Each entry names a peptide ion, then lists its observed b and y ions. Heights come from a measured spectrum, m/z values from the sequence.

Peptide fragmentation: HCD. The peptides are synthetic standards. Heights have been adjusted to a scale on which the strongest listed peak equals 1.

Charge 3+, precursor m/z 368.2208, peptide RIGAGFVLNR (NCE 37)
    175.119 | 0.55 <y1+>
    270.192 | 0.03 <b2+>
    289.162 | 0.34 <y2+>
    327.214 | 0.15 <b3+>
    398.251 | 0.18 <b4+>
    402.246 | 1.00 <y3+>
    417.235 | 0.02 <y8++>
    455.272 | 0.91 <b5+>
    501.314 | 0.41 <y4+>
    602.341 | 0.31 <b6+>
    648.383 | 0.02 <y5+>
    701.409 | 0.01 <b7+>

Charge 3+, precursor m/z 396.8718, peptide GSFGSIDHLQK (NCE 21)
    145.061 | 0.20 <b2+>
    147.113 | 0.07 <y1+>
    263.161 | 0.02 <y4++>
    275.171 | 0.03 <y2+>
    292.129 | 0.03 <b3+>
    320.674 | 0.02 <y5++>
    377.216 | 0.07 <y6++>
    388.255 | 0.03 <y3+>
    420.732 | 0.19 <y7++>
    449.243 | 1.00 <y8++>
    521.751 | 0.01 <b10++>
    522.777 | 0.93 <y9++>
    525.314 | 0.05 <y4+>
    549.267 | 0.01 <b6+>
    566.293 | 0.01 <y10++>
    640.341 | 0.12 <y5+>
    753.425 | 0.04 <y6+>
    840.457 | 0.04 <y7+>
    897.479 | 0.04 <y8+>

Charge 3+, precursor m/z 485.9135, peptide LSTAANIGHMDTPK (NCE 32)
    147.113 | 0.07 <y1+>
    201.123 | 0.29 <b2+>
    244.166 | 0.39 <y2+>
    345.213 | 0.25 <y3+>
    364.673 | 0.06 <y6++>
    393.184 | 0.07 <y7++>
    449.726 | 0.09 <y8++>
    460.240 | 0.11 <y4+>
    506.748 | 0.19 <y9++>
    542.266 | 0.51 <y10++>
    558.288 | 0.04 <b6+>
    577.785 | 0.40 <y11++>
    591.281 | 0.21 <y5+>
    606.788 | 0.02 <b12++>
    628.309 | 0.27 <y12++>
    671.825 | 0.25 <y13++>
    728.340 | 0.25 <y6+>
    785.361 | 1.00 <y7+>
    898.445 | 0.29 <y8+>
    996.493 | 0.02 <b10+>
    1012.488 | 0.29 <y9+>
    1083.525 | 0.24 <y10+>
    1154.562 | 0.07 <y11+>

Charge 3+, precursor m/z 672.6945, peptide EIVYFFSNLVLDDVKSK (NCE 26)
    147.113 | 0.02 <y1+>
    231.158 | 0.01 <y4++>
    234.145 | 0.09 <y2+>
    243.134 | 0.40 <b2+>
    288.671 | 0.01 <y5++>
    342.202 | 0.12 <b3+>
    346.185 | 0.01 <y6++>
    362.240 | 0.05 <y3+>
    402.727 | 0.03 <y7++>
    452.261 | 0.02 <y8++>
    461.308 | 0.06 <y4+>
    505.266 | 0.02 <b4+>
    508.803 | 0.01 <y9++>
    565.824 | 0.04 <y10++>
    576.335 | 0.07 <y5+>
    609.340 | 0.17 <y11++>
    652.334 | 0.01 <b5+>
    682.875 | 0.62 <y12++>
    691.362 | 0.15 <y6+>
    756.409 | 1.00 <y13++>
    799.403 | 0.01 <b6+>
    804.446 | 0.34 <y7+>
    837.940 | 0.93 <y14++>
    887.475 | 0.50 <y15++>
    903.515 | 0.23 <y8+>
    944.017 | 0.01 <y16++>
    1000.477 | 0.02 <b8+>
    1016.599 | 0.05 <y9+>
    1113.562 | 0.01 <b9+>
    1130.642 | 0.04 <y10+>
    1217.674 | 0.08 <y11+>
    1364.742 | 0.05 <y12+>
    1511.810 | 0.01 <y13+>

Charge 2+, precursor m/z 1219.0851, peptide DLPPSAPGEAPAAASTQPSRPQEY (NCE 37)
    229.118 | 0.19 <b2+>
    536.235 | 0.26 <y4+>
    581.293 | 0.18 <b6+>
    692.336 | 0.12 <y5+>
    876.421 | 1.00 <y7+>
    928.942 | 0.17 <y18++>
    1004.480 | 0.18 <y8+>
    1105.030 | 0.82 <y22++>
    1105.527 | 0.51 <y9+>
    1192.559 | 0.28 <y10+>
    1263.596 | 0.29 <y11+>
    1334.634 | 0.20 <y12+>
    1502.723 | 0.59 <y14+>
    1573.760 | 0.08 <y15+>

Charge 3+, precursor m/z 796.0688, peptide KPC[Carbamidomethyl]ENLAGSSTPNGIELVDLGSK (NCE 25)
    147.113 | 0.06 <y1+>
    234.145 | 0.02 <y2+>
    291.166 | 0.08 <y3+>
    404.250 | 0.11 <y4+>
    407.200 | 0.08 <b7++>
    435.711 | 0.04 <b8++>
    479.227 | 0.06 <b9++>
    519.277 | 0.14 <y5+>
    618.346 | 0.14 <y6+>
    621.340 | 1.00 <y12++>
    629.271 | 0.04 <b5+>
    671.864 | 0.13 <y13++>
    707.325 | 0.07 <b14++>
    742.355 | 0.11 <b6+>
    763.867 | 0.05 <b15++>
    813.392 | 0.15 <b7+>
    860.472 | 0.36 <y8+>
    870.414 | 0.13 <b8+>
    957.446 | 0.13 <b9+>
    1030.578 | 0.12 <y10+>
    1044.478 | 0.11 <b10+>
    1144.621 | 0.08 <y11+>
    1145.526 | 0.43 <b11+>
    1241.674 | 0.55 <y12+>

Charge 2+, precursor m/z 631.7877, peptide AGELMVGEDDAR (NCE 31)
    129.066 | 0.12 <b2+>
    175.119 | 0.05 <y1+>
    246.156 | 0.33 <y2+>
    258.108 | 0.46 <b3+>
    361.183 | 0.08 <y3+>
    371.193 | 0.21 <b4+>
    381.175 | 0.01 <y7++>
    446.695 | 0.01 <y8++>
    476.210 | 0.07 <y4+>
    502.233 | 0.11 <b5+>
    503.237 | 0.02 <y9++>
    601.301 | 0.02 <b6+>
    605.253 | 0.07 <y5+>
    662.274 | 1.00 <y6+>
    761.342 | 0.85 <y7+>
    892.383 | 0.67 <y8+>
    1005.467 | 0.17 <y9+>
    1134.510 | 0.01 <y10+>
    1191.531 | 0.01 <y11+>

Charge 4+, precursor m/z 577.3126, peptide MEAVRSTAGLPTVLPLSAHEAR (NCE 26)
    246.156 | 0.02 <y2+>
    261.090 | 0.08 <b2+>
    375.199 | 0.02 <y3+>
    423.711 | 0.02 <b8++>
    430.910 | 1.00 <y12+++>
    440.735 | 0.24 <y8++>
    452.221 | 0.06 <b9++>
    497.277 | 0.09 <y9++>
    508.763 | 0.05 <b10++>
    512.258 | 0.02 <y4+>
    546.812 | 0.08 <y10++>
    597.336 | 0.09 <y11++>
    607.814 | 0.02 <b12++>
    645.862 | 0.74 <y12++>
    670.327 | 0.05 <y6+>
    682.720 | 0.15 <y20+++>
    725.734 | 0.11 <y21+++>
    783.411 | 0.03 <y7+>
    846.414 | 0.02 <b8+>
    880.464 | 0.42 <y8+>
    903.435 | 0.34 <b9+>
    993.548 | 0.07 <y9+>
    1016.519 | 0.48 <b10+>
    1313.688 | 0.02 <b13+>

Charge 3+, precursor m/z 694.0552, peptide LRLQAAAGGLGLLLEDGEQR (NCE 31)
    175.119 | 0.08 <y1+>
    245.124 | 0.01 <y4++>
    270.192 | 0.01 <b2+>
    303.178 | 0.14 <y2+>
    327.208 | 0.01 <b6++>
    362.727 | 0.01 <b7++>
    391.238 | 0.03 <b8++>
    419.748 | 0.09 <b9++>
    423.701 | 0.07 <y7++>
    432.220 | 0.04 <y3+>
    476.290 | 0.07 <b10++>
    480.243 | 0.05 <y8++>
    489.242 | 0.37 <y4+>
    504.801 | 0.36 <b11++>
    511.335 | 0.03 <b4+>
    536.785 | 0.01 <y9++>
    561.343 | 0.24 <b12++>
    582.372 | 0.05 <b5+>
    604.269 | 0.45 <y5+>
    617.885 | 0.07 <b13++>
    653.409 | 0.06 <b6+>
    724.446 | 0.07 <b7+>
    733.311 | 0.89 <y6+>
    781.468 | 0.04 <b8+>
    796.462 | 0.01 <b16++>
    838.489 | 0.34 <b9+>
    846.395 | 1.00 <y7+>
    951.573 | 0.12 <b10+>
    959.479 | 0.46 <y8+>
    1008.595 | 0.58 <b11+>
    1072.563 | 0.06 <y9+>
    1121.679 | 0.37 <b12+>
    1129.585 | 0.16 <y10+>
    1234.763 | 0.11 <b13+>
    1356.712 | 0.01 <y13+>

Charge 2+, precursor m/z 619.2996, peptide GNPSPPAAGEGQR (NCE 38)
    172.072 | 0.09 <b2+>
    175.119 | 0.13 <y1+>
    269.124 | 0.08 <b3+>
    356.156 | 0.04 <b4+>
    360.199 | 0.10 <y3+>
    393.199 | 0.31 <y8++>
    441.725 | 1.00 <y9++>
    546.263 | 0.08 <y5+>
    617.300 | 0.14 <y6+>
    688.337 | 0.12 <y7+>
    749.358 | 0.03 <b9+>
    785.390 | 0.49 <y8+>
    882.443 | 0.78 <y9+>
    969.475 | 0.13 <y10+>
    1066.528 | 0.07 <y11+>

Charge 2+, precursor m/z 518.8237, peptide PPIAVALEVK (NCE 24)
    147.113 | 0.29 <y1+>
    195.113 | 0.04 <b2+>
    246.181 | 0.61 <y2+>
    308.197 | 0.12 <b3+>
    379.234 | 0.08 <b4+>
    470.297 | 1.00 <y9++>
    478.302 | 0.11 <b5+>
    549.340 | 0.06 <b6+>
    559.345 | 0.11 <y5+>
    658.413 | 0.08 <y6+>
    729.451 | 0.23 <y7+>
    791.466 | 0.63 <b8+>
    842.535 | 0.15 <y8+>
    890.535 | 0.16 <b9+>
    939.587 | 0.30 <y9+>

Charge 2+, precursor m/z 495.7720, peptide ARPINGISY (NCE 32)
    182.081 | 0.96 <y1+>
    228.146 | 0.12 <b2+>
    269.113 | 1.00 <y2+>
    276.666 | 0.04 <b5++>
    305.177 | 0.12 <b6++>
    361.719 | 0.02 <b7++>
    405.235 | 0.08 <b8++>
    438.282 | 0.08 <b4+>
    439.219 | 0.01 <y4+>
    552.325 | 0.10 <b5+>
    609.347 | 0.94 <b6+>
    722.431 | 0.78 <b7+>
    763.398 | 0.01 <y7+>
    809.463 | 0.27 <b8+>